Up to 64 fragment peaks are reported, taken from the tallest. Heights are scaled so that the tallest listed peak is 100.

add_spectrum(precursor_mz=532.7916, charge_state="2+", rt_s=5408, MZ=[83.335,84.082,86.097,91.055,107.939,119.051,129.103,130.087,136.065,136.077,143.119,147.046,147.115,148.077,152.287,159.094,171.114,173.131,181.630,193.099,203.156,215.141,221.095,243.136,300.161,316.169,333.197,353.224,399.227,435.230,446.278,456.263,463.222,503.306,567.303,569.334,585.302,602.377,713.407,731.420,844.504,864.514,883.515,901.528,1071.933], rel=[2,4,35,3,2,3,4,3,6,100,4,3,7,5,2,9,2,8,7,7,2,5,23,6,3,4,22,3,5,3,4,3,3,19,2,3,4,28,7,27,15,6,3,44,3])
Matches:
* YGLEVGLWK - near certain
PTMs: none | Explained intensity: 85% | Order taken from the database: none
Explained peaks: 84.082 = imm(K-NH3); 86.097 = imm(L/I); 129.103 = y1-H2O; 130.087 = y1-NH3; 136.077 = imm(Y); 143.119 = internal-GL-CO; 147.115 = y1; 159.094 = imm(W); 171.114 = internal-GL; 193.099 = a2; 215.141 = internal-LE-CO; 221.095 = b2; 243.136 = internal-LE; 300.161 = internal-GLE; 316.169 = b3-H2O; 333.197 = y2; 399.227 = internal-GLEV; 435.230 = a4; 446.278 = y3; 463.222 = b4; 503.306 = y4; 602.377 = y5; 713.407 = y6-H2O; 731.420 = y6; 844.504 = y7; 883.515 = y8-H2O; 901.528 = y8

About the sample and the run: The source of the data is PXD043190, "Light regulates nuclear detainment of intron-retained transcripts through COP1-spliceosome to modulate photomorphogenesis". Sample species: Arabidopsis thaliana. The sample: genotype: DCS1 overexpression (YFP tag); treatment: immunoprecipitation bait DCS1 (YFP tag). Protein digestion was performed with trypsin. Fragmentation by HCD; spectra measured on Orbitrap Fusion.